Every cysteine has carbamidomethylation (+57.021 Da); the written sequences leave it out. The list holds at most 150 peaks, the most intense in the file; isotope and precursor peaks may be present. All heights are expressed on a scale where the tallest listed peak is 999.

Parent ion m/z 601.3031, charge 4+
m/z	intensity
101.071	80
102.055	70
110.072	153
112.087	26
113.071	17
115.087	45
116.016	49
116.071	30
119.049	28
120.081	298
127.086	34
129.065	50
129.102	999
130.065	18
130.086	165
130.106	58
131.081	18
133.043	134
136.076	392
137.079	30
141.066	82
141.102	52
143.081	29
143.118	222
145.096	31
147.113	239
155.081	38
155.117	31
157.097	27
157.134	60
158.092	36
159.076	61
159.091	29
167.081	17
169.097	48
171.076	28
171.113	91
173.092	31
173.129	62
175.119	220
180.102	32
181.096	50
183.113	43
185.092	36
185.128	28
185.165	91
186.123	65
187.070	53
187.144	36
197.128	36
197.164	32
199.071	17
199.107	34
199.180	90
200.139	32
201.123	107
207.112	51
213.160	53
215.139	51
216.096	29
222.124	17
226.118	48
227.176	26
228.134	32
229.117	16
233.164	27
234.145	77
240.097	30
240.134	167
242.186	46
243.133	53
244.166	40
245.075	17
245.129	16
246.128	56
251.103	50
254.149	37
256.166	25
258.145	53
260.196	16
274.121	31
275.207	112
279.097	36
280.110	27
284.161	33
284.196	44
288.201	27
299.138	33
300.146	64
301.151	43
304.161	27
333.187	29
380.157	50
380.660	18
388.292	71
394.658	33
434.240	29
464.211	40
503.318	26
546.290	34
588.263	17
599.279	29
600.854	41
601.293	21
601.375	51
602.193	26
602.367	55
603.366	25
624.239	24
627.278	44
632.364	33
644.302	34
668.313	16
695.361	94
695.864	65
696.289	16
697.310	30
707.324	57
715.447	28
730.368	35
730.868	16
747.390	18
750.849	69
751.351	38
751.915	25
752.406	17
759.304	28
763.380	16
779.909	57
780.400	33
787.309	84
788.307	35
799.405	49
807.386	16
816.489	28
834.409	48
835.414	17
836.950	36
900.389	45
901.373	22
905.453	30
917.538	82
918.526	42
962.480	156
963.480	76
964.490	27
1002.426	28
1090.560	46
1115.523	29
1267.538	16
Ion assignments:
147.113 → y1
275.207 → y2
388.292 → y3
503.318 → y4
632.364 → y5
747.390 → y6
834.409 → y7
905.453 → y8
962.480 → y9
1090.560 → y10
695.361 → y13++
751.915 → y14++
186.123 → b2
464.211 → b4
627.278 → b5
787.309 → b6
900.389 → b7
129.102 → y1-H2O
130.086 → y1-NH3
730.368 → y6-NH3
169.097 → b2-NH3
599.279 → a5
216.096 → int. GAS
284.196 → int. ILG
602.193 → int. DYYC
102.055 → Imm-E
133.043 → Imm-C(cam)
136.076 → Imm-Y
130.106 → y1-H2O iso1
137.079 → Imm-Y iso1
695.864 → y13++ iso1
788.307 → b6 iso1
835.414 → y7 iso1
963.480 → y9 iso1
964.490 → y9 iso2
Match: GKDYYCILGIEKGASDEDIKK
Certainty: 0.99
Mods: only the fixed ones | Molecular formula: C105H168N26O36S | Theoretical neutral mass: 2401.1835 Da | Precursor mass error: -0.1 ppm | Backbone bonds with an ion: 16 of 20 | Source protein: DnaJ homolog subfamily B member 4 (DNAJB4, Q9UDY4) | Precursor neutral mass: 2401.183 Da

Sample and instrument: The material is from Homo sapiens. Experimental condition: strain: HUVEC (primary human umbilical vein endothelial cells); material: endothelial cells; treatment: interleukin 1-beta; extract: cytoplasmic fraction; method: Q Exactive, data-dependent acquisition, label-free. The proteins were cleaved with trypsin. Which fragmentation method? HCD.